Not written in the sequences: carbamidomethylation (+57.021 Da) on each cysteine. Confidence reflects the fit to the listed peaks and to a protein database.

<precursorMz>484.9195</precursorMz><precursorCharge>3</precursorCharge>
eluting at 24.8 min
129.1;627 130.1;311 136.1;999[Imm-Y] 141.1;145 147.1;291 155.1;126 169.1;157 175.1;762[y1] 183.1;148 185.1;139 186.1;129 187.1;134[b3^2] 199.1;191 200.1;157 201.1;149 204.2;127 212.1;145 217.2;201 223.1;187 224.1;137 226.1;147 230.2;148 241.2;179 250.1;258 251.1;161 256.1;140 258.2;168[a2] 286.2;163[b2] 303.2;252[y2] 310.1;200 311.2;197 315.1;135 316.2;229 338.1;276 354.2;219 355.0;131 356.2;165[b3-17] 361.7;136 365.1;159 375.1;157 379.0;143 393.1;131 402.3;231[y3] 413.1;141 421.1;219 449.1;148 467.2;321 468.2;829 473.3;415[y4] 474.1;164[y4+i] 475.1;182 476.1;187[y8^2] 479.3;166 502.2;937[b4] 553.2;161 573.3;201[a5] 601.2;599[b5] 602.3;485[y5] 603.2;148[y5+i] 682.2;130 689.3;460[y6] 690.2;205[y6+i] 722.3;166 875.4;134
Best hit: ERSEVYSEAVKR
Confidence: very high, 99%
Chemical formula: C61H101N19O22
Mass error: -0.1 ppm
Bond coverage: 10 of 11
From protein: mRNA interferase toxin RelE (relE, P0C077)
Position in protein: 82-93
Taxon: Escherichia coli
Measured neutral mass: 1451.737 Da
Residues whose order the peaks leave open: E1-R2

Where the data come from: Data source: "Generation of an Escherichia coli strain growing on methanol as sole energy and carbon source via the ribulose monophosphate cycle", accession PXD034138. Derived from Escherichia coli. The sample: material: cells. The peptides come from proteins digested with trypsin. Spectra from Orbitrap Fusion Lumos. Fragment masses are of low resolution, good to about 0.5 m/z.